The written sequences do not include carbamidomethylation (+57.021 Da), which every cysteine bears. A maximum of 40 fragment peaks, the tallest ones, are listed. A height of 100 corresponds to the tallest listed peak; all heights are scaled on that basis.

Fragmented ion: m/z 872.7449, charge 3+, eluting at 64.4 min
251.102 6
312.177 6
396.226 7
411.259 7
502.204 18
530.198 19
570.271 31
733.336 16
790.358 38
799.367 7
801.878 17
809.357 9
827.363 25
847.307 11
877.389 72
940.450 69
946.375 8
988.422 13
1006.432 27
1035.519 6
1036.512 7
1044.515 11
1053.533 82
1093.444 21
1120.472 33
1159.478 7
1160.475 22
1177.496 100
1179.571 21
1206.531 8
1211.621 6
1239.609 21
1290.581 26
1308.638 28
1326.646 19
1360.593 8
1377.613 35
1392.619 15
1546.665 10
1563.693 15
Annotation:
| m/z | ion |
|---|---|
| 312.177 | y2 |
| 570.271 | y5 |
| 733.336 | y6 |
| 790.358 | y7 |
| 877.389 | y8 |
| 1006.432 | y9 |
| 1120.472 | y10 |
| 1177.496 | y11 |
| 1290.581 | y12 |
| 1377.613 | y13 |
| 1563.693 | y14 |
| 530.198 | b4 |
| 827.363 | b7 |
| 940.450 | b8 |
| 1053.533 | b9 |
| 1239.609 | b10 |
| 1326.646 | b11 |
| 988.422 | y9-H2O |
| 1159.478 | y11-H2O |
| 1160.475 | y11-NH3 |
| 1360.593 | y13-NH3 |
| 1546.665 | y14-NH3 |
| 809.357 | b7-H2O |
| 1035.519 | b9-H2O |
| 1036.512 | b9-NH3 |
| 1308.638 | b11-H2O |
| 251.102 | a2 |
| 502.204 | a4 |
| 799.367 | a7 |
| 1211.621 | a10 |
| 411.259 | internal-PSII |
First choice: DYNHPSIIIWSLGNESGYGSNHR
How sure: 99%
PTMs: none
Formula: C115H166N34O37
Calculated monoisotopic mass: 2615.2153 Da
Mass error: -0.9 ppm
Explained intensity: 87%
Bonds covered: 14 of 22
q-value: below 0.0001
Precursor neutral mass: 2615.213 Da

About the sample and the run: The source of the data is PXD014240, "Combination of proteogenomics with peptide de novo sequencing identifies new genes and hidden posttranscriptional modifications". The sample under study is from Sordaria macrospora. Conditions of this sample: strain: R19027 (wild type); genotype: wild type; genome: PRJNA391581; material: mycelium; time: 7 days; medium: BMM liquid medium; method: trypsin digestion, pH 8. The peptides come from proteins digested with trypsin.